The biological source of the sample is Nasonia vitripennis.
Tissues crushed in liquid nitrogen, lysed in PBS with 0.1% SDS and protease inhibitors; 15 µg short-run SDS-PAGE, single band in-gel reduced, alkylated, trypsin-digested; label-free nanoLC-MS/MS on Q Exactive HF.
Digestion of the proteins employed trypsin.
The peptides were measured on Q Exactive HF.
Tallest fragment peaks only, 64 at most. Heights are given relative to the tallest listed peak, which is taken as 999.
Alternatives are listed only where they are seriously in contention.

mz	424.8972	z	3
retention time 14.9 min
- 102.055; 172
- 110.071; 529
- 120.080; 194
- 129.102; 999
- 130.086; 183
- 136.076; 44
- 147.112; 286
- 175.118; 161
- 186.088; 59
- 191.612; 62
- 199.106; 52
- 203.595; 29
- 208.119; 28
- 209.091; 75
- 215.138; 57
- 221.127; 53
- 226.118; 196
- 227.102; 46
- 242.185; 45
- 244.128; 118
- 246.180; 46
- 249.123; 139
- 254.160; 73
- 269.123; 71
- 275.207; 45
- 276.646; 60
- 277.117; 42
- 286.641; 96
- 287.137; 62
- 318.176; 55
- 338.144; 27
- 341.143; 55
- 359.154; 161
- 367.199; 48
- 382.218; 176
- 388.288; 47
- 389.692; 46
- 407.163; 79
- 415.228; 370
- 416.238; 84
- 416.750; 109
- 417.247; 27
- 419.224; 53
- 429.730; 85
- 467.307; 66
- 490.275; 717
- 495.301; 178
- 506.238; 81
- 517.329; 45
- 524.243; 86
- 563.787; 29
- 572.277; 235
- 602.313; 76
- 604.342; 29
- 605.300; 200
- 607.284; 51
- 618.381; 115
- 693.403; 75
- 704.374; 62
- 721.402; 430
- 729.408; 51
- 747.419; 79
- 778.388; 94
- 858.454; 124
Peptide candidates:
1. RPQLPEHPGNK (confidence 99%)
Mods: none
Molecular formula: C55H89N19O16
Monoisotopic mass: 1271.6735 Da
Intensity explained: 52%
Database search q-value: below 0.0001
Neutral mass: 1271.670 Da
Order taken from the database: R1-P2, P5-E6, G9-N10
Annotated peaks: imm(E) = 102.055, imm(H) = 110.071, y1-H2O = 129.102, y1-NH3 = 130.086, y1 = 147.112, b3++ = 191.612, y4++ = 208.119, y2-NH3 = 244.128, b2 = 254.160, internal-PGN = 269.123, y5++ = 276.646, y3 = 318.176, b3 = 382.218, y7++ = 389.692, y4 = 415.228, p-NH3+++ = 419.224, b7++ = 429.730, a4 = 467.307, b4 = 495.301, b10++ = 563.787, a6 = 693.403, b6-NH3 = 704.374, b6 = 721.402, b7 = 858.454